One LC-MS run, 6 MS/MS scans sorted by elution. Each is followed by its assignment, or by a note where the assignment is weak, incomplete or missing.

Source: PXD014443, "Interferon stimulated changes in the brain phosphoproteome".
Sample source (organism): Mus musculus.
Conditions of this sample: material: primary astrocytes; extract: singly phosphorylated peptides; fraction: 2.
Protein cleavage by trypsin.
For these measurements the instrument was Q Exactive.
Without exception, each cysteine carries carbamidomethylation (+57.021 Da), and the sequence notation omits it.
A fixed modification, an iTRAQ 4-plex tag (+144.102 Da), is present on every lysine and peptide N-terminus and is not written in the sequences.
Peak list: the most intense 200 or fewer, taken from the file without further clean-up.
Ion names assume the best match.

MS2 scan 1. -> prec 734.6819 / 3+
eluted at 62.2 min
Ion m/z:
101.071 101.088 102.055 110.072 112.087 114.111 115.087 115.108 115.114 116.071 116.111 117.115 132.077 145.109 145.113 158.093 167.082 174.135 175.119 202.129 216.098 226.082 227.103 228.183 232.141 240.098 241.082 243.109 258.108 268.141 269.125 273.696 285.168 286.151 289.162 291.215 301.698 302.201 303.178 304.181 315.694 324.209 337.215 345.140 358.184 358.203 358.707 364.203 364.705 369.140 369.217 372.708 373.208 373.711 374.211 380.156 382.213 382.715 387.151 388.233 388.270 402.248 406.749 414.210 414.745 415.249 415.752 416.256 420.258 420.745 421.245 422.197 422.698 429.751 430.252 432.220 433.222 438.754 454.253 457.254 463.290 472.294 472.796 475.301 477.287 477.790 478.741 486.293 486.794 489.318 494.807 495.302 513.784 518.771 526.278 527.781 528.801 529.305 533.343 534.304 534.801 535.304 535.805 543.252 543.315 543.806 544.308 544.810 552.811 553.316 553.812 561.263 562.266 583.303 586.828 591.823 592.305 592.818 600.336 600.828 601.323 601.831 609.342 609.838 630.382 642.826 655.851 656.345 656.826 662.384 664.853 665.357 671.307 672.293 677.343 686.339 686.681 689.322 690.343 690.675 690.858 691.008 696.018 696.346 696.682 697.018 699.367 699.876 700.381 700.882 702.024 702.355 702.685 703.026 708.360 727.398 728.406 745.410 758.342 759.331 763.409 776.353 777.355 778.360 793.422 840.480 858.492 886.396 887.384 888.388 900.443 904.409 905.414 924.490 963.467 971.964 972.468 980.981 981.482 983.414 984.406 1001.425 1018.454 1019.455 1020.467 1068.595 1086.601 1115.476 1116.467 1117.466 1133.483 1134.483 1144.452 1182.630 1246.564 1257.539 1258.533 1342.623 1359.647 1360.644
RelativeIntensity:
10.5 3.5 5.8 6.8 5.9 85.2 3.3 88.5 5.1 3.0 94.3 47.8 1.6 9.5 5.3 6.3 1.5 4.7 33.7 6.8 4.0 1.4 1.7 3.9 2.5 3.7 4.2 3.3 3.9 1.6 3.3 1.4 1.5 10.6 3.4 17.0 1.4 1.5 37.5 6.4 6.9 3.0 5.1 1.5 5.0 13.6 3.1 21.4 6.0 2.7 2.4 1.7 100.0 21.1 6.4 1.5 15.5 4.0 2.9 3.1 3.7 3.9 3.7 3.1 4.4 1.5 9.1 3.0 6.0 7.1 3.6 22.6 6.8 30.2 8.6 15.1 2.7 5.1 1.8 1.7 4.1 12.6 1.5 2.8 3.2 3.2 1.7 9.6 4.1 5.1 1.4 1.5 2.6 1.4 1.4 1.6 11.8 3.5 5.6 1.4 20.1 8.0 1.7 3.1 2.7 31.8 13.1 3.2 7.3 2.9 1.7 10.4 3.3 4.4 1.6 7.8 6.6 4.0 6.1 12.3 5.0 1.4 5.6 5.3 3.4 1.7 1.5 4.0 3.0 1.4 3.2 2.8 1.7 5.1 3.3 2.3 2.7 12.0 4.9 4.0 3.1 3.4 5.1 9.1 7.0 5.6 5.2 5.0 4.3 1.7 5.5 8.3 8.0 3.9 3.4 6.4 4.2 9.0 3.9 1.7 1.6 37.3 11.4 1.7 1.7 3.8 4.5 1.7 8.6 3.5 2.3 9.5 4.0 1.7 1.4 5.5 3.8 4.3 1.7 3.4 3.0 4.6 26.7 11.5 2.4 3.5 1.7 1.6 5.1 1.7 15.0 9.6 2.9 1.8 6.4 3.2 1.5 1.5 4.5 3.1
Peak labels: y1 at 175.119, y2 at 303.178, y3 at 432.220, y4 at 561.263, y5 at 689.322, y6 at 776.353, y7 at 904.409, y8 at 1018.454, y9 at 1133.483, y10 at 1246.564, y11 at 1359.647, b1 at 202.129, b2 at 289.162, b5^2 at 422.197, b6^2 at 478.741, y1-17 at 158.093, y2-18 at 285.168, y2-17 at 286.151, y3-18 at 414.210, y4-18 at 543.252, y5-18 at 671.307, y5-17 at 672.293, y6-18 at 758.342, y6-17 at 759.331, y7-18 at 886.396, y7-17 at 887.384, y8-17 at 1001.425, y9-18 at 1115.476, y11-17 at 1342.623, b3-98 at 358.184, b4-98 at 630.382, b4-98^2 at 315.694, b5-98 at 745.410, b5-98^2 at 373.208, b6-98 at 858.492, b6-98^2 at 429.751, b7-98^2 at 486.293, b7-18^2 at 526.278, b8-98 at 1086.601, b8-98^2 at 543.806, b9-98^2 at 600.828, b10-98^2 at 664.853, a1 at 174.135, precursor-98^3 at 702.024, internal QS at 216.098, internal QE-18 at 240.098, internal NQ at 243.109, internal QE at 258.108, internal SQE at 345.140, internal QEE-18 at 369.140, internal QEE at 387.151, internal KD at 388.233, immonium Q at 101.071, immonium E at 102.055, immonium R-17 at 112.087, intact tag at 145.109, tag reporter at 114.111, tag reporter at 115.108, tag reporter at 115.114, tag reporter at 116.111, tag reporter at 117.115, y2 iso1 at 304.181, b5-98^2 iso1 at 373.711, b5-98^2 iso2 at 374.211, b5^2 iso1 at 422.698, b6-98^2 iso1 at 430.252, y3 iso1 at 433.222, b7-98^2 iso1 at 486.794, b8-98^2 iso1 at 544.308, b8-98^2 iso2 at 544.810, y4 iso1 at 562.266, b10-98^2 iso1 at 665.357, precursor-98^3 iso1 at 702.355, precursor-98^3 iso2 at 702.685, precursor-98^3 iso3 at 703.026, y6 iso1 at 777.355, y6 iso2 at 778.360, y7-17 iso1 at 888.388, y7 iso1 at 905.414, y8 iso1 at 1019.455, y8 iso2 at 1020.467, y9 iso1 at 1134.483, y11 iso1 at 1360.644
Interpretation: GSS(ph)KDLLDNQSQEEQR
How sure: 0.95
Other possibilities: GS(ph)SKDLLDNQSQEEQR (confidence 0.05)
The peaks do not settle the modification site.
Modified residues: phosphorylation on S3
Elemental formula: C80[13C]6H145N26[15N]2O37P
Mass error: +1.5 ppm
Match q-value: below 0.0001
Protein match: Eukaryotic translation initiation factor 4 gamma 3 (Eif4g3, Q80XI3)

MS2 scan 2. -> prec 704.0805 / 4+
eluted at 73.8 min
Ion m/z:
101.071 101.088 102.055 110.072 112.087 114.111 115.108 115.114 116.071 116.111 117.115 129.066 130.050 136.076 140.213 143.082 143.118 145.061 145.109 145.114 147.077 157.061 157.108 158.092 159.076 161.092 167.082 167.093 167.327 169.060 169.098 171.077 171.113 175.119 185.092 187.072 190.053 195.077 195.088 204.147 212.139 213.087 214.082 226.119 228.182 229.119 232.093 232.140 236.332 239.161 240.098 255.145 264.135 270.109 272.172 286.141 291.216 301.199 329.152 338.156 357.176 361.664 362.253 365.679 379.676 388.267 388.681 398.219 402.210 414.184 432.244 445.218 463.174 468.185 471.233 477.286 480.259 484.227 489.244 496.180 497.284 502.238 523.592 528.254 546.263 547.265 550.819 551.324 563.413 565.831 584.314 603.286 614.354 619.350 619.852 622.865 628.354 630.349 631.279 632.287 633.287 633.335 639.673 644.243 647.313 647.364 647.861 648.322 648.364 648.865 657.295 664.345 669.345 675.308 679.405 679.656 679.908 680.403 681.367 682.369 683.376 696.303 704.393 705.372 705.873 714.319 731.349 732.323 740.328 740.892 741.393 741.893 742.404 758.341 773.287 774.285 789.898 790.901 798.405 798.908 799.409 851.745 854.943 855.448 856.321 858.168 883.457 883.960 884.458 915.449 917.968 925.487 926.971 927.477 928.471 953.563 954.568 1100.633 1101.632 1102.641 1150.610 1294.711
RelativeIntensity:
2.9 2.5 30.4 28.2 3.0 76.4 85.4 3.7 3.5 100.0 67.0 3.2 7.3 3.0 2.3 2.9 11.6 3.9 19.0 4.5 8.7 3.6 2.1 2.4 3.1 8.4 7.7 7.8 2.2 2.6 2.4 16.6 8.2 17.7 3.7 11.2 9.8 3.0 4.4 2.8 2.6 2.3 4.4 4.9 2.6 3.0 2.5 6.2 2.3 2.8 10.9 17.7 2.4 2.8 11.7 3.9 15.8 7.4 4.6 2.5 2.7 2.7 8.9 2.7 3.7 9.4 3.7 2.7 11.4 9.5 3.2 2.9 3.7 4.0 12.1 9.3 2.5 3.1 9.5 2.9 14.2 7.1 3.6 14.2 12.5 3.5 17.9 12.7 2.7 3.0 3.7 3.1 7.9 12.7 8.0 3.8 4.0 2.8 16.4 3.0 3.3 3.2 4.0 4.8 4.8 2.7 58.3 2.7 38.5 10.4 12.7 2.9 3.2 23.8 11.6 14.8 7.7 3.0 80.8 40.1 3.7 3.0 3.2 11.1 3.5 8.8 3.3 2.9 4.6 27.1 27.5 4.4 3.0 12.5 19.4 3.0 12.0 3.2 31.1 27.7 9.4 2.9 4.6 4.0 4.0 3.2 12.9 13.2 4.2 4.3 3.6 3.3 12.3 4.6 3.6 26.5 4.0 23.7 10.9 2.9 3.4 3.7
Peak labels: y1 at 175.119, y2 at 272.172, y4 at 497.284, y5 at 584.314, y6 at 681.367, y7 at 953.563, y7^2 at 477.286, y8 at 1100.633, y8^2 at 550.819, y9^2 at 619.350, y10 at 1294.711, y10^2 at 647.861, y10^3 at 432.244, y12^2 at 740.892, y13^2 at 798.405, y14^2 at 854.943, y15^2 at 883.457, y16^2 at 926.971, b1 at 232.140, b5 at 644.243, b6 at 773.287, y1-18 at 157.108, y1-17 at 158.092, y2-17 at 255.145, y4-17 at 480.259, y6-17 at 664.345, y13-17^2 at 789.898, y16-18^2 at 917.968, b3-98 at 402.210, b4-98 at 489.244, b5-98 at 546.263, b6-98 at 675.308, b7-18 at 856.321, a1 at 204.147, internal GL-28 at 143.118, internal SG at 145.061, internal GE-28 at 159.076, internal PS-18 at 167.082, internal GH-28 at 167.093, internal GE-18 at 169.060, internal GL at 171.113, internal PS at 185.092, internal GE at 187.072, internal GH at 195.088, internal SSG-18 at 214.082, internal PQ at 226.119, internal LD at 229.119, internal SSG at 232.093, internal GLD at 286.141, internal GLDA at 357.176, internal GHFK at 614.354, immonium Q at 101.071, immonium E at 102.055, immonium H at 110.072, immonium R-17 at 112.087, intact tag at 145.109, tag reporter at 114.111, tag reporter at 115.108, tag reporter at 115.114, tag reporter at 116.111, tag reporter at 117.115, b5-98 iso1 at 547.265, y8^2 iso1 at 551.324, y9^2 iso1 at 619.852, y10^2 iso1 at 648.364, y10^2 iso2 at 648.865, y6 iso1 at 682.369, y6 iso2 at 683.376, y12^2 iso1 at 741.393, y12^2 iso2 at 741.893, b6 iso1 at 774.285, y13^2 iso1 at 798.908, y13^2 iso2 at 799.409, y14^2 iso1 at 855.448, y15^2 iso1 at 883.960, y15^2 iso2 at 884.458, y16^2 iso1 at 927.477, y7 iso1 at 954.568, y8 iso1 at 1101.632, y8 iso2 at 1102.641
Interpretation: STS(ph)SGETSSGLDADGHFKPSPQPR
How sure: 0.40
Other possibilities: ST(ph)SSGETSSGLDADGHFKPSPQPR (confidence 0.40); STSS(ph)GETSSGLDADGHFKPSPQPR (confidence 0.15)
The peaks do not settle the modification site.
Protein match: Microtubule-associated protein 9 (Map9, Q3TRR0)

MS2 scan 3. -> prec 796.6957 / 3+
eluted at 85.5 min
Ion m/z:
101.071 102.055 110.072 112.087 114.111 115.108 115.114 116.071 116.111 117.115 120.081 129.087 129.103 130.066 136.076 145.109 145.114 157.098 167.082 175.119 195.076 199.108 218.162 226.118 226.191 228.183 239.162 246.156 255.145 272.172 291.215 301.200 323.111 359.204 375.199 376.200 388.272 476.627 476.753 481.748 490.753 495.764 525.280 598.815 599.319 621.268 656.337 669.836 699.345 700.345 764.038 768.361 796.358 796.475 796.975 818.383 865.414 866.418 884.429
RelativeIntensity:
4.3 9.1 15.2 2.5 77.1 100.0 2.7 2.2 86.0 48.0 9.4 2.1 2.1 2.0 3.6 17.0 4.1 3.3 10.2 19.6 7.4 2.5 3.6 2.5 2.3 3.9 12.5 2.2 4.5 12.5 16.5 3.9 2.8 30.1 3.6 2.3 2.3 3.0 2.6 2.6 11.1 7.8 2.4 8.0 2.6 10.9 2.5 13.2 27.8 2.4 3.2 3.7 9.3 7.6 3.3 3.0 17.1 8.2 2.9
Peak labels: y1 at 175.119, y2 at 272.172, y3 at 359.204, y6 at 699.345, b1 at 246.156, b2 at 375.199, b4 at 621.268, b6^2 at 490.753, b9^2 at 669.836, y2-17 at 255.145, y7-98 at 768.361, y8-98 at 865.414, b6-18^2 at 481.748, a1 at 218.162, precursor-98^3 at 764.038, internal PQ at 226.118, immonium Q at 101.071, immonium E at 102.055, immonium R-17 at 112.087, immonium F at 120.081, intact tag at 145.109, tag reporter at 114.111, tag reporter at 115.108, tag reporter at 115.114, tag reporter at 116.111, tag reporter at 117.115, y6 iso1 at 700.345, y8-98 iso1 at 866.418
Interpretation: TEMDKSPFNSPS(ph)PQDSPR
How sure: 0.98
Modified residues: phosphorylation on S12
Elemental formula: C92[13C]6H155N26[15N]2O37PS
Mass error: -2.3 ppm
Protein match: Nuclear factor 1 C-type (Nfic, P70255)

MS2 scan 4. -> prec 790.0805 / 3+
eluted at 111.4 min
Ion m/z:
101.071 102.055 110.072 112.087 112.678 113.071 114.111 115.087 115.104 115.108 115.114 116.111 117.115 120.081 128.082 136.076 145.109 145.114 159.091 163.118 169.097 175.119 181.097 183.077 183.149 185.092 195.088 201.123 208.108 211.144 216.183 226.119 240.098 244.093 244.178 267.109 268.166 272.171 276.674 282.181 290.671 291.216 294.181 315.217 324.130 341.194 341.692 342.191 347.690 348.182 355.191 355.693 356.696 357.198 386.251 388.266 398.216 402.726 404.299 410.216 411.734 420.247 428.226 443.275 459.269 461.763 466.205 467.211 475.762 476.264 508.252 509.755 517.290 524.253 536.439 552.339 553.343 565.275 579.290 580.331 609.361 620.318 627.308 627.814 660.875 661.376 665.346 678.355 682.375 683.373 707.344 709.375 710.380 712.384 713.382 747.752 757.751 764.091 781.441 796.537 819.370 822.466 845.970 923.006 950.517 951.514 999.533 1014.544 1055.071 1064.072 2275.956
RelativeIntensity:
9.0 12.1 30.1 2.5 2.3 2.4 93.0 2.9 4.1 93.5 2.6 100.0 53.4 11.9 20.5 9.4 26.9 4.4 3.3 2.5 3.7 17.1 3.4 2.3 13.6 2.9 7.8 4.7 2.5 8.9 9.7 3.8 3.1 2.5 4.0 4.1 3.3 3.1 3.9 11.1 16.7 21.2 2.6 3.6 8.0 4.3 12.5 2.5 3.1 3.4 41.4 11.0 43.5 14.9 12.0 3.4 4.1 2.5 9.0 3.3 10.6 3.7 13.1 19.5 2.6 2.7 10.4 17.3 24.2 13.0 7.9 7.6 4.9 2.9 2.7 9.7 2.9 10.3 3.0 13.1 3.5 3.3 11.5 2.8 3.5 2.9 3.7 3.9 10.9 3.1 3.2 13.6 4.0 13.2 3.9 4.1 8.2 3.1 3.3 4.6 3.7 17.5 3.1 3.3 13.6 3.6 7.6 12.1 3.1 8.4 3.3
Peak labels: y1 at 175.119, b1 at 244.178, b2 at 315.217, b3 at 386.251, b4 at 443.275, b5 at 580.331, b5^2 at 290.671, b6 at 709.375, b6^2 at 355.191, b7 at 822.466, b7^2 at 411.734, b8 at 950.517, b8^2 at 475.762, y4-98 at 428.226, y6-98 at 712.384, y6-98^2 at 356.696, y12-98^2 at 660.875, y14-98^2 at 781.441, y15-98^2 at 845.970, b7-18^2 at 402.726, a1 at 216.183, a5 at 552.339, internal PL-28 at 183.149, internal PS at 185.092, internal GH at 195.088, internal PL at 211.144, internal QP at 226.119, internal DQ at 244.093, internal HE at 267.109, internal PLA at 282.181, internal GHE at 324.130, internal RPS at 341.194, internal HELQ at 508.252, internal PLAIVD at 609.361, immonium Q at 101.071, immonium E at 102.055, immonium H at 110.072, immonium R-17 at 112.087, intact tag at 145.109, tag reporter at 114.111, tag reporter at 115.104, tag reporter at 115.108, tag reporter at 115.114, tag reporter at 116.111, tag reporter at 117.115, b6^2 iso1 at 355.693, y6-98^2 iso1 at 357.198, b8^2 iso1 at 476.264, a5 iso1 at 553.343, y12-98^2 iso1 at 661.376, b6 iso1 at 710.380, y6-98 iso1 at 713.382, b8 iso1 at 951.514
Interpretation: VAAGHELQPLAIVDQRPSS(ph)R
How sure: 0.65
Other possibilities: VAAGHELQPLAIVDQRPS(ph)SR (confidence 0.30)
The peaks do not settle the modification site.
Protein match: Gap junction alpha-1 protein (Gja1, P23242)

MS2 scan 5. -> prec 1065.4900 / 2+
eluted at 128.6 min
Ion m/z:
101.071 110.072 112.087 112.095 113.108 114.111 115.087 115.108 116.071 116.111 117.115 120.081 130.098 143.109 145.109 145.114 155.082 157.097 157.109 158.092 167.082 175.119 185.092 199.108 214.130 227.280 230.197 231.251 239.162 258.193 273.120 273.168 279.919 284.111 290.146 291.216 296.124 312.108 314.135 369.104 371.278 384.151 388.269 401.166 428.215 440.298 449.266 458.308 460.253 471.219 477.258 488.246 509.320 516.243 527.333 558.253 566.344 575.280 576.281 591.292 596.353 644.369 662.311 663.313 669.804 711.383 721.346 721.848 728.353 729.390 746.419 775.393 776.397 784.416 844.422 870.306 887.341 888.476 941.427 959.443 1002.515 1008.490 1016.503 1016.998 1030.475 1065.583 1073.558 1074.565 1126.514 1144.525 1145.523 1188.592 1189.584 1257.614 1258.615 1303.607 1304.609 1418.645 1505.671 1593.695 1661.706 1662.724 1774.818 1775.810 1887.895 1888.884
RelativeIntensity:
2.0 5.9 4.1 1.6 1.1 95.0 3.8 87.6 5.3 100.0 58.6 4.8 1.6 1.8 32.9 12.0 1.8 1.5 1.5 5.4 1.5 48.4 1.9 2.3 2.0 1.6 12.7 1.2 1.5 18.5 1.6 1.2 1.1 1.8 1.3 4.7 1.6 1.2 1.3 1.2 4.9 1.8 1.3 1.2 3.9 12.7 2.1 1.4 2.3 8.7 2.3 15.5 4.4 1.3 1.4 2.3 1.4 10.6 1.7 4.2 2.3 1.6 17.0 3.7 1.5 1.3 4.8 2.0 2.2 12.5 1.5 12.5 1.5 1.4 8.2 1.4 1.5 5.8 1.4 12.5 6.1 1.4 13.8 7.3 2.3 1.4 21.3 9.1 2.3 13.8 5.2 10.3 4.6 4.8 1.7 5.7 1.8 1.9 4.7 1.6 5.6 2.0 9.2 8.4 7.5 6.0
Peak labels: y1 at 175.119, y2 at 290.146, y4 at 488.246, y5 at 575.280, y6 at 662.311, y7 at 775.393, y8 at 888.476, y9 at 1002.515, y10 at 1073.558, y11 at 1188.592, y12 at 1303.607, y13 at 1418.645, y14 at 1505.671, b1 at 258.193, b2 at 371.278, b3 at 458.308, y1-18 at 157.109, y1-17 at 158.092, y2-17 at 273.120, y4-17 at 471.219, y5-17 at 558.253, y16-98 at 1661.706, y17-98 at 1774.818, b3-18 at 440.298, b4-98 at 527.333, b6-98 at 729.390, b7-98 at 844.422, b8-98 at 959.443, b9-98 at 1030.475, b10-98 at 1144.525, b11-98 at 1257.614, a1 at 230.197, precursor-98^2 at 1016.503, internal SP-28 at 157.097, internal SP-18 at 167.082, internal SP at 185.092, internal PT at 199.108, internal PTD-18 at 296.124, internal PTD at 314.135, internal SPTD at 401.166, immonium R-17 at 112.087, intact tag at 145.109, tag reporter at 114.111, tag reporter at 115.108, tag reporter at 116.111, tag reporter at 117.115, y5 iso1 at 576.281, y6 iso1 at 663.313, y7 iso1 at 776.397, precursor-98^2 iso1 at 1016.998, y10 iso1 at 1074.565, b10-98 iso1 at 1145.523, b11-98 iso1 at 1258.615, y12 iso1 at 1304.609, y17-98 iso1 at 1775.810
Interpretation: LLSS(ph)SDDDANILSSPTDR
How sure: 0.80
Other possibilities: LLS(ph)SSDDDANILSSPTDR (confidence 0.20)
The peaks do not settle the modification site.
Protein match: Mediator of RNA polymerase II transcription subunit 24 (Med24, Q99K74)

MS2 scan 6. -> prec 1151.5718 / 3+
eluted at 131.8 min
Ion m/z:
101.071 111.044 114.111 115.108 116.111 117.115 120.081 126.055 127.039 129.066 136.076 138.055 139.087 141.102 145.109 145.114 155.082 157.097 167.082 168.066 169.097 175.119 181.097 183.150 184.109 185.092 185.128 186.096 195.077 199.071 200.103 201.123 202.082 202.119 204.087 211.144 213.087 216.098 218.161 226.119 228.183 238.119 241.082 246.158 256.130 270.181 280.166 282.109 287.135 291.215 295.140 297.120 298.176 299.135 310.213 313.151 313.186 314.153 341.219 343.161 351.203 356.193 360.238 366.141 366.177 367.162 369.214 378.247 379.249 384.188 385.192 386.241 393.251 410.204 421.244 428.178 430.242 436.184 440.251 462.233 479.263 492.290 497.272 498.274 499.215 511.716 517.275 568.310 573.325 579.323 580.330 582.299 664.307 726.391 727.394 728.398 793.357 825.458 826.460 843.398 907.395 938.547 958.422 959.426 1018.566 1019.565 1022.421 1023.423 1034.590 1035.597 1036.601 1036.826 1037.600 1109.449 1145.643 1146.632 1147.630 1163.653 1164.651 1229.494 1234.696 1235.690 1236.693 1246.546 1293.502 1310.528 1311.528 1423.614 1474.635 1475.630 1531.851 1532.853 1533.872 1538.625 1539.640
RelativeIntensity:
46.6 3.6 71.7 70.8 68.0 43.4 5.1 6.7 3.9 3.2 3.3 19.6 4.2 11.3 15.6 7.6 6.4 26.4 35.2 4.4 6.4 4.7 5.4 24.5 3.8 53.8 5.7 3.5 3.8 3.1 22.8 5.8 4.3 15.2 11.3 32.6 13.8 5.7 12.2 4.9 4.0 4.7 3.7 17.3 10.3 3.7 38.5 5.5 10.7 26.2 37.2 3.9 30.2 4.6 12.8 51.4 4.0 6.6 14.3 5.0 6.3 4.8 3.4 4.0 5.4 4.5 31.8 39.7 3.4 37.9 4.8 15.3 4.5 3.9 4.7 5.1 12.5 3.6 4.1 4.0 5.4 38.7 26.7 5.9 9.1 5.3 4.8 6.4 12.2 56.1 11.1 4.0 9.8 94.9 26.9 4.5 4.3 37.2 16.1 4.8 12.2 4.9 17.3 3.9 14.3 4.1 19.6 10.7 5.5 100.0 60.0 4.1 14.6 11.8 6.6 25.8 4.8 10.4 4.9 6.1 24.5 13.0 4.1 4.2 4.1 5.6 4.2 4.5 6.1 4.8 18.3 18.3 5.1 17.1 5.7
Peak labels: y1 at 291.215, y2 at 378.247, y3 at 492.290, y4 at 579.323, y5 at 726.391, y6 at 825.458, y7 at 938.547, y8 at 1035.597, y9 at 1163.653, y10 at 1234.696, y13 at 1531.851, b1 at 246.158, b3 at 430.242, b4 at 517.275, b5 at 664.307, b6 at 793.357, b7 at 907.395, b8 at 1022.421, b9 at 1109.449, b11 at 1310.528, b12 at 1423.614, y2-18 at 360.238, y8-17 at 1018.566, y9-18 at 1145.643, y9-17 at 1146.632, y9-18^2 at 573.325, b7-64 at 843.398, b8-64 at 958.422, b11-17 at 1293.502, b13-64 at 1474.635, a1 at 218.161, internal AP-28 at 141.102, internal PS-28 at 157.097, internal PS-18 at 167.082, internal AP at 169.097, internal PL-28 at 183.150, internal PS at 185.092, internal LA at 185.128, internal QA at 200.103, internal SL at 201.123, internal SN at 202.082, internal PL at 211.144, internal DP at 213.087, internal SQ at 216.098, internal QP at 226.119, internal APS-18 at 238.119, internal APS at 256.130, internal PSL-18 at 280.166, internal SQA at 287.135, internal PSQ-18 at 295.140, internal PSL at 298.176, internal PLV at 310.213, internal PSQ at 313.151, internal LAQ at 313.186, internal NLD at 343.161, internal APSL at 369.214, internal PSQA at 384.188, internal DPSQ at 428.178, internal FSNS at 436.184, internal PSLAQ at 497.272, immonium Q at 101.071, immonium F at 120.081, intact tag at 145.109, tag reporter at 114.111, tag reporter at 115.108, tag reporter at 116.111, tag reporter at 117.115, internal PS iso1 at 186.096, internal PSQ iso1 at 314.153, y2 iso1 at 379.249, internal PSQA iso1 at 385.192, internal PSLAQ iso1 at 498.274, y4 iso1 at 580.330, y5 iso1 at 727.394, y5 iso2 at 728.398, y6 iso1 at 826.460, b8-64 iso1 at 959.426, y8-17 iso1 at 1019.565, b8 iso1 at 1023.423, y8 iso1 at 1036.601, y8 iso2 at 1037.600, y9-17 iso1 at 1147.630, y9 iso1 at 1164.651, y10 iso1 at 1235.690, y10 iso2 at 1236.693, b11 iso1 at 1311.528, b13-64 iso1 at 1475.630, y13 iso1 at 1532.853
Interpretation: TPSSM(ox)ENDSSNLDPSQAPSLAQPLVFSNSK
How sure: 0.90
Modified residues: oxidation on M5
Elemental formula: C140[13C]6H234N38[15N]2O54S
Mass error: +8.1 ppm
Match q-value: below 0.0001